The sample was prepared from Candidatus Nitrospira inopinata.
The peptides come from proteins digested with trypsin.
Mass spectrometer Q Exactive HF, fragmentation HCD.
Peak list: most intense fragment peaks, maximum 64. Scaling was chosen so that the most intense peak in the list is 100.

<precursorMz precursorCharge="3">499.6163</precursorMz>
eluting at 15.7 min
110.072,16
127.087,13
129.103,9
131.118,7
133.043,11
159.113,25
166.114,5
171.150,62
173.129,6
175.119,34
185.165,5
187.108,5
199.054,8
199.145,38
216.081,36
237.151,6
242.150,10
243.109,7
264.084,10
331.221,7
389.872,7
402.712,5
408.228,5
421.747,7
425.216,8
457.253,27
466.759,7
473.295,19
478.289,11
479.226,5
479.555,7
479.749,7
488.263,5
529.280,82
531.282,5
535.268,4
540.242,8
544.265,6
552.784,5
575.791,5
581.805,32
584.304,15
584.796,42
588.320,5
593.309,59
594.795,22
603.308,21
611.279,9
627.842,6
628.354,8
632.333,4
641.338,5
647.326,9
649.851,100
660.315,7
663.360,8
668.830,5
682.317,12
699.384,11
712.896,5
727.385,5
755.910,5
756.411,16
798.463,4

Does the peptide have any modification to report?
Affirmative: deamidation on N11.

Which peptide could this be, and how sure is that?
VVIQGGQAGVN(deam)AARR
Probability correct: 98%
Next best: none

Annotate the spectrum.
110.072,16 none
127.087,13 none
129.103,9 none
131.118,7 none
133.043,11 none
159.113,25 none
166.114,5 y2^2+
171.150,62 a2
173.129,6 none
175.119,34 y1
185.165,5 none
187.108,5 none
199.054,8 none
199.145,38 b2
216.081,36 none
237.151,6 y4^2+
242.150,10 internal IQ
243.109,7 internal QGG
264.084,10 none
331.221,7 y2
389.872,7 none
402.712,5 none
408.228,5 y8^2+
421.747,7 none
425.216,8 none
457.253,27 none
466.759,7 none
473.295,19 y4
478.289,11 none
479.226,5 none
479.555,7 none
479.749,7 none
488.263,5 none
529.280,82 y11^2+
531.282,5 none
535.268,4 none
540.242,8 none
544.265,6 none
552.784,5 none
575.791,5 none
581.805,32 none
584.304,15 none
584.796,42 y12-NH3^2+
588.320,5 y5
593.309,59 y12^2+
594.795,22 none
603.308,21 none
611.279,9 none
627.842,6 none
628.354,8 none
632.333,4 none
641.338,5 y13-NH3^2+
647.326,9 none
649.851,100 y13^2+
660.315,7 none
663.360,8 none
668.830,5 none
682.317,12 none
699.384,11 y14^2+
712.896,5 none
727.385,5 y7-NH3
755.910,5 none
756.411,16 none
798.463,4 none

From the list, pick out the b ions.
b2.

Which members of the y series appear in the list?
y1, y2, y4, y5, y8, y11, y12, y13 and y14.

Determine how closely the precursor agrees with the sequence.
Theoretical m/z = 499.6146, thus error = +3.4 ppm.